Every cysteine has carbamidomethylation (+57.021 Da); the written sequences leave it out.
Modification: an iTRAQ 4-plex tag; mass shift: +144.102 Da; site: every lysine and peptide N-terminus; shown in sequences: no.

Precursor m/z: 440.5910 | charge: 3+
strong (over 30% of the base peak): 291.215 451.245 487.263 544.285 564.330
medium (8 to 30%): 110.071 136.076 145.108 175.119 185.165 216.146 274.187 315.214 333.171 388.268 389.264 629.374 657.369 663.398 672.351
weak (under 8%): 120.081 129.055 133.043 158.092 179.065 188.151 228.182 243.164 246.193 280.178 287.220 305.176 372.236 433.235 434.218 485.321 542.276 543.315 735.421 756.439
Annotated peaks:
- 291.215: y1
- 451.245: y2
- 564.330: y3
- 663.398: y4
- 216.146: b1
- 315.214: b2
- 372.236: b3
- 487.263: b4
- 544.285: b5
- 657.369: b6
- 756.439: b7
- 274.187: y1-NH3
- 433.235: y2-H2O
- 434.218: y2-NH3
- 188.151: a1
- 287.220: a2
- 629.374: a6
- 133.043: immonium C(cam)
- 145.108: whole tag
ID: AVGDGIVLCK, probability 99%
Mods: only the fixed ones
Precursor error: -0.8 ppm
Explained intensity: 73%
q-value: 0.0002
Order not shown by the fragments: none

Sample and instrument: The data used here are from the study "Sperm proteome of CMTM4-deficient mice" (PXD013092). Sample source (organism): Mus musculus. Recorded for this sample: material: sperm; itraq mix: Cmtm4 knockout and wild type. The digesting enzyme was trypsin. Instrument = Q Exactive.